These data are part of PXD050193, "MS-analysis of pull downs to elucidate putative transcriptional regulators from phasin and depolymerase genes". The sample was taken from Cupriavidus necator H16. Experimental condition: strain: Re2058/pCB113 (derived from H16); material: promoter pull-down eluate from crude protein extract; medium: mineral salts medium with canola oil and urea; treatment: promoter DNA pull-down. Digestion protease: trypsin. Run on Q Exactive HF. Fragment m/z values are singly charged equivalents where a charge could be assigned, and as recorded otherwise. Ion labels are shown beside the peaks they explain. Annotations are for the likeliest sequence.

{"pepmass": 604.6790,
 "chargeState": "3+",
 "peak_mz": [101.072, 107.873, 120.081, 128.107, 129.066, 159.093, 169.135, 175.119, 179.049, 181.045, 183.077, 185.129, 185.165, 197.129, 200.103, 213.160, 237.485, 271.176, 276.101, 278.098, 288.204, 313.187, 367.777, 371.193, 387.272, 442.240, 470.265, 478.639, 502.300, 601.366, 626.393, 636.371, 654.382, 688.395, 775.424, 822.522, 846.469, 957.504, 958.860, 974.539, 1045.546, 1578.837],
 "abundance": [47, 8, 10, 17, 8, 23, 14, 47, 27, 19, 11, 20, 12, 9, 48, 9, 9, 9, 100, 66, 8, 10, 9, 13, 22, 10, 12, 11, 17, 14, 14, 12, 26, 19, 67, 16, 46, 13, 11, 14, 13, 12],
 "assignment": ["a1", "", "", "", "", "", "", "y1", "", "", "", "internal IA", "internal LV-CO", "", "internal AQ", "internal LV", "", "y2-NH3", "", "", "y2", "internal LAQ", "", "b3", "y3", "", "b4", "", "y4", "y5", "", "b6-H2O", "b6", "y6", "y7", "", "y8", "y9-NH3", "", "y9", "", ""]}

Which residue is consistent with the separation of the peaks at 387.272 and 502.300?
The match is aspartate (D): gap 115.028, residue mass 115.027.

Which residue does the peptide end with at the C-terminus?
R, arginine.

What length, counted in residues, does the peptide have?
17 residues.

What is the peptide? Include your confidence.
QELVIALAQASSVDVLR (0.99)

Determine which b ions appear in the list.
b3, b4 and b6.

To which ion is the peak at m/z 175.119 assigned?
The signal at m/z 175.119 is annotated y1: the last residue (R), charge 1+.

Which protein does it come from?
OmpA family protein (E6A55_05010, A0AAE5ZCC5), residues 102 to 118; number of other genes with the same peptide: 1.